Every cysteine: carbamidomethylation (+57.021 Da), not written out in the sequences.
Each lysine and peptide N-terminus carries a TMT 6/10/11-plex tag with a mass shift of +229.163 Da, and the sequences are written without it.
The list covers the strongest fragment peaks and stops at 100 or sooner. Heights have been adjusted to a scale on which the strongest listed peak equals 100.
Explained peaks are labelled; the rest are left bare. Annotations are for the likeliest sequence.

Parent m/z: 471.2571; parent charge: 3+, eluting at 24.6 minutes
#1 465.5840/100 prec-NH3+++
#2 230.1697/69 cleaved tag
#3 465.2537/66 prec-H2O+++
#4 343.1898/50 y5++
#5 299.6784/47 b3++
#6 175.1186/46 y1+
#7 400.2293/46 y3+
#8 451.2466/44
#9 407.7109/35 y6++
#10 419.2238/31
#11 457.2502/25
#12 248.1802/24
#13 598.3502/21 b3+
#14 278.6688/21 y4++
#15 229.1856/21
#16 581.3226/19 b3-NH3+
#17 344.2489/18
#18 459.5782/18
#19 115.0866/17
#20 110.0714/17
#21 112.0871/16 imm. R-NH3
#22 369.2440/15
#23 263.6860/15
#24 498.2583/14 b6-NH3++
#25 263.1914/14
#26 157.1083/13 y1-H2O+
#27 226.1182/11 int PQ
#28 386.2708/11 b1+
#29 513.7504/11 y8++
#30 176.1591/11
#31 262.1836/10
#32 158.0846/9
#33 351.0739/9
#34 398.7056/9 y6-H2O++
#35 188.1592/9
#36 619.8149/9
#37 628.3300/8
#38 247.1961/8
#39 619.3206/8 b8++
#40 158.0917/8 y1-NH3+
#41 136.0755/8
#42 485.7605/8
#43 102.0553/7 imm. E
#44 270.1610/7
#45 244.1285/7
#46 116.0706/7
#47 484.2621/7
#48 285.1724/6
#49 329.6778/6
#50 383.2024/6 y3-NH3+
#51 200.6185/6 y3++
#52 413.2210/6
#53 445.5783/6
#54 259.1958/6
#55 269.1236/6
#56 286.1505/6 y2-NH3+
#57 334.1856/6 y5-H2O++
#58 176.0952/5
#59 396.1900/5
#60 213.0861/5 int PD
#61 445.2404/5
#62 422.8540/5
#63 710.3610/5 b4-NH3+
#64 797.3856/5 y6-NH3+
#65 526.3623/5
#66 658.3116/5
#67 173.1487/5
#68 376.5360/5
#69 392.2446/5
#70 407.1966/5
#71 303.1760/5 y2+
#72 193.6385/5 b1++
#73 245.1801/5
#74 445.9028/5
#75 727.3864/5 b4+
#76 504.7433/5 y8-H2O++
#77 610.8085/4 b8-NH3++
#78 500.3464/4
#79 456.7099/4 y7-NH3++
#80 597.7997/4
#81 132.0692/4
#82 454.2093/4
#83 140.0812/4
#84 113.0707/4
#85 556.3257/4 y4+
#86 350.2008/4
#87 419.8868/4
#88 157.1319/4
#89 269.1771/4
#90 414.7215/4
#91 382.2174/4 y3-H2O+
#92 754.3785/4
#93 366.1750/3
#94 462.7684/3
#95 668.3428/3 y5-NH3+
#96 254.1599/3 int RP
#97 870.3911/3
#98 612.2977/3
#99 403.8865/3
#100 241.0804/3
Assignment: RPDEERPQR
Certainty: 0.99
Mods: only the fixed ones
Mass error: -2.5 ppm
Intensity explained: 57%
Bond coverage: 7 of 8
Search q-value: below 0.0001
Protein match: RAS protein activator like-3 (Rasal3, Q8C2K5)
Measured neutral mass: 1410.749 Da

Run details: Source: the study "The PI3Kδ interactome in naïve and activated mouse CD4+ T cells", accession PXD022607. Sampled organism(s): Mus musculus. The protein sample was treated with trypsin for digestion. Instrument: Q Exactive Plus; fragmentation: HCD.